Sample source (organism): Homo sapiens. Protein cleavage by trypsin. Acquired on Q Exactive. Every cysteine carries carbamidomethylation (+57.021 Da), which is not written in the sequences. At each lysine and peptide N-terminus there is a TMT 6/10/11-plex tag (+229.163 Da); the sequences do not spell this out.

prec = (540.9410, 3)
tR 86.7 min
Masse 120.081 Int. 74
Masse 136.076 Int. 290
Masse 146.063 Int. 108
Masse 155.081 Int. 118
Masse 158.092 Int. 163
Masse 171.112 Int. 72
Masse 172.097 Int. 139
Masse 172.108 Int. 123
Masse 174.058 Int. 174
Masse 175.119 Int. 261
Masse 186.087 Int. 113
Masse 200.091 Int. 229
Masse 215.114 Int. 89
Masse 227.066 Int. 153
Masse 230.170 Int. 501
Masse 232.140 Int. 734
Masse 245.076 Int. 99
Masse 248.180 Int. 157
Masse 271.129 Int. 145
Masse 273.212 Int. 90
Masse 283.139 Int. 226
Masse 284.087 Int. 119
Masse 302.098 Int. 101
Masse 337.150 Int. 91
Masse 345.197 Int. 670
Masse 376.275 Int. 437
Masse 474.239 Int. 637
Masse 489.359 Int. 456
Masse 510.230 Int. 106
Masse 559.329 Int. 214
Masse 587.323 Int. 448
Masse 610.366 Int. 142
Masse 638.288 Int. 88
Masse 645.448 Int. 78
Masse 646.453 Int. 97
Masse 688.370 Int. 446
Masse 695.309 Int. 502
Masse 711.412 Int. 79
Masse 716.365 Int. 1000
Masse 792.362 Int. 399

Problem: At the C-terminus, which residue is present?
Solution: Arginine (R).

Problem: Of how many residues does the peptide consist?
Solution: Its length is 12 residues.

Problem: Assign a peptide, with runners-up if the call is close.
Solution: N[+0.9840]ELEIPGQYDGR 99%

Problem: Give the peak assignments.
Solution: {"Imm-Y": 136.076, "internal-PG": 155.081, "y_1-NH3": 158.092, "y_1": 175.119, "internal-GQ": 186.087, "y_2-NH3": 215.114, "tag ion": 230.170, "y_2": 232.140, "internal-PGQ": 283.139, "b_1": 345.197, "b_2": 474.239, "y_4": 510.230, "a_3": 559.329, "b_3": 587.323, "y_5": 638.288, "a_4": 688.370, "y_6": 695.309, "b_4": 716.365, "y_7": 792.362}

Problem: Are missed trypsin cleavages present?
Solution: No, none.

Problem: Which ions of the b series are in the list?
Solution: b1, b2, b3 and b4.